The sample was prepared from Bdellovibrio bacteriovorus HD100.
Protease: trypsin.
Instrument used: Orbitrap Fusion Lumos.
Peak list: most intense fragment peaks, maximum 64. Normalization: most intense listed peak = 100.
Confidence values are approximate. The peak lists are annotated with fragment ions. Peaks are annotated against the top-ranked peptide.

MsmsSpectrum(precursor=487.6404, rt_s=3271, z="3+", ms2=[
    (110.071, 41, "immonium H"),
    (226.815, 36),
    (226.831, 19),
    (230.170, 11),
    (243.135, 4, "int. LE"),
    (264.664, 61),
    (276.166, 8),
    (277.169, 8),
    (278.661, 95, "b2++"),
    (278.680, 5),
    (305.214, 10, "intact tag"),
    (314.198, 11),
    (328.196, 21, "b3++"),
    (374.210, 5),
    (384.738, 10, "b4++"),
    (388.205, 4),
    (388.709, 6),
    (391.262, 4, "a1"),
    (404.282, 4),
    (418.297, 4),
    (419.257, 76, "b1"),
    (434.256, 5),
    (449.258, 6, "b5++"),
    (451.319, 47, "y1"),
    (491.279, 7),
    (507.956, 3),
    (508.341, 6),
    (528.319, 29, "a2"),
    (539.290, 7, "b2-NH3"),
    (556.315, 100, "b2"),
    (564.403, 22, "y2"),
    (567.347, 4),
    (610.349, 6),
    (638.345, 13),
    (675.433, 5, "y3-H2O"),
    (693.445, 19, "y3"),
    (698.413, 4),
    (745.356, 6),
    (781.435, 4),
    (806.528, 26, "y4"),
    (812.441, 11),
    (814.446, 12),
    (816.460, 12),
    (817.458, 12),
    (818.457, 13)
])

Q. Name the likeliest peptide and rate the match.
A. [+304.2071]-NHVLELK[+304.2071] 0.99

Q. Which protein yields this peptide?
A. DNA mismatch repair protein MutS (mutS, Q6MLQ3), residues 305 to 311.

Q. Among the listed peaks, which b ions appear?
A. b1, b2, b3, b4 and b5.